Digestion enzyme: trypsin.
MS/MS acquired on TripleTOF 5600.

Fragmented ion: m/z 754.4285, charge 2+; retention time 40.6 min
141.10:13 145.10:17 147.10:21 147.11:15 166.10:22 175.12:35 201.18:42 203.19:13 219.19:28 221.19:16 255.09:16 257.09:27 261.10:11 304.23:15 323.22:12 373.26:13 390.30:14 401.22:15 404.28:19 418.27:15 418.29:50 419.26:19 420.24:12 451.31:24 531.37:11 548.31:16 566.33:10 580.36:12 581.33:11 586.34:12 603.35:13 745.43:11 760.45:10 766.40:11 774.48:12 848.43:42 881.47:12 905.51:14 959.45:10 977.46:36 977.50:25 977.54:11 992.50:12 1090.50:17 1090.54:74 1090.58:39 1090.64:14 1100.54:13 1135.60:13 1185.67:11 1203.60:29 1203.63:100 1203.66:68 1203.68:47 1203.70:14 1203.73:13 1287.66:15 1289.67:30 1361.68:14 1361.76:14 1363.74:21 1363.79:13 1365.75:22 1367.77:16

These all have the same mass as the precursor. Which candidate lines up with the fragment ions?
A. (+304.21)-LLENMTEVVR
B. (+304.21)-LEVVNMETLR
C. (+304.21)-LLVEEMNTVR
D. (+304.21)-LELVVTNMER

A fits best.

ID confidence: near certain
Assignments: y1 at 175.12 | y3 at 373.26 | a1 at 390.30 | b1 at 418.29 | y5 at 603.35 | parent-H2O(2+) at 745.43 | b4 at 774.48 | y7 at 848.43 | b5 at 905.51 | y8-H2O at 959.45 | y8 at 977.46 | y9 at 1090.54 | b7 at 1135.60